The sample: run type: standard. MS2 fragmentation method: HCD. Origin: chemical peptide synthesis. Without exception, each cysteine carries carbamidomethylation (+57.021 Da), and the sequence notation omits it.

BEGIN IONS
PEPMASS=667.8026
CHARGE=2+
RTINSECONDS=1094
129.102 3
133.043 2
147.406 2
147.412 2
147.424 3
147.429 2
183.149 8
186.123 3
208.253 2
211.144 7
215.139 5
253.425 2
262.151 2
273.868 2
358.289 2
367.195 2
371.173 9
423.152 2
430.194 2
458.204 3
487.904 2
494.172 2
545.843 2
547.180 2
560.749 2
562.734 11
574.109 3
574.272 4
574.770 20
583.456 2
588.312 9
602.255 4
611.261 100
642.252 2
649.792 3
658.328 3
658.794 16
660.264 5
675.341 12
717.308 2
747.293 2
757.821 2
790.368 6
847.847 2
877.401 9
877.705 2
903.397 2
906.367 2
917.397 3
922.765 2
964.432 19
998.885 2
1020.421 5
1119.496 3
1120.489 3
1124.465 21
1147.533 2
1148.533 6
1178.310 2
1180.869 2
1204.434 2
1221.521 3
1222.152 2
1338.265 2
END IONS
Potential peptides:
1. LPCSSDSPASASR [99%]
Formula: C52H87N17O22S
Monoisotopic mass: 1333.5932 Da
Error: -1.9 ppm
Share of listed intensity explained: 67%
Cleavages seen: 8 of 12
Residues the ladder does not order: P8-A11, S12-R13
Annotated peaks:
133.04	imm. C(cam)
183.15	a2
211.14	b2
262.15	y2
371.17	b3
430.19	y9-H2O++
458.20	b4
547.18	PCSSD internal
562.73	y11++
588.31	y6
602.26	y12-H2O++
611.26	y12++
642.25	b6-H2O
658.79	precursor-H2O++
660.26	b6
675.34	y7
747.29	b7
790.37	y8
877.40	y9
964.43	y10
1124.47	y11
1221.52	y12